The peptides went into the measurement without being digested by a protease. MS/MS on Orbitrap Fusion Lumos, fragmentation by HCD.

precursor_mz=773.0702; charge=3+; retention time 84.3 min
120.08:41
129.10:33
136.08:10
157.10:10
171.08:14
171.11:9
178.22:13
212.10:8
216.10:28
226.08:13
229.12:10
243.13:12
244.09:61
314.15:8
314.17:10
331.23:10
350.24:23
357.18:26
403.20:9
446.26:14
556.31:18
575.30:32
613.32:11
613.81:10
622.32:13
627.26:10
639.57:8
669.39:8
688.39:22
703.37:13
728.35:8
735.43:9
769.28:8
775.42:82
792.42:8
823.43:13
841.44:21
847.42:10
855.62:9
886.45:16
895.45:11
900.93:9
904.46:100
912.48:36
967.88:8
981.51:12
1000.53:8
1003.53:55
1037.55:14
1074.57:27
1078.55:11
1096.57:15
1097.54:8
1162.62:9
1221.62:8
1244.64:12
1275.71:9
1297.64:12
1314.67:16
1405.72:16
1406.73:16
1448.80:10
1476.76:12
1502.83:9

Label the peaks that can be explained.
331.23 (y3 +ALK), 446.26 (y4 +D), 575.30 (y5 +E), 688.39 (y6 +I), 775.42 (y7 +S), 904.46 (y8 +E), 1003.53 (y9 +V), 1074.57 (y10 +A), 1405.72 (y13 +PSF), 703.37 (y13++), 1476.76 (y14 +A), 1037.55 (y19++), 244.09 (b2 +NE), 357.18 (b3 +I), 728.35 (b6 +NEK), 841.44 (b7 +I), 912.48 (b8 +A), 1096.57 (b10 +PS), 622.32 (b11++ +F), 1314.67 (b12 +A), 129.10 (y1-H2O), 886.45 (y8-H2O), 226.08 (b2-H2O), 823.43 (b7-H2O), 895.45 (b8-NH3), 1078.55 (b10-H2O), 613.32 (b11-H2O++), 613.81 (b11-NH3++), 1297.64 (b12-NH3), 216.10 (a2), 171.11 (int(AV)), 229.12 (int(VE)), 243.13 (int(EI)), 403.20 (int(APSF)), 120.08 (immonium F), 1406.73 (y13 M+1)

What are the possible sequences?
#1 NEINEKIAPSFAVESIEDALK (confidence 99%)

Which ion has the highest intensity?
The m/z 904.46 peak is y8, meaning the last 8 residues (ESIEDALK), charge 1+.

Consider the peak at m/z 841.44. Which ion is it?
m/z 841.44 is identified as b7, representing the first 7 residues (NEINEKI), charge 1+.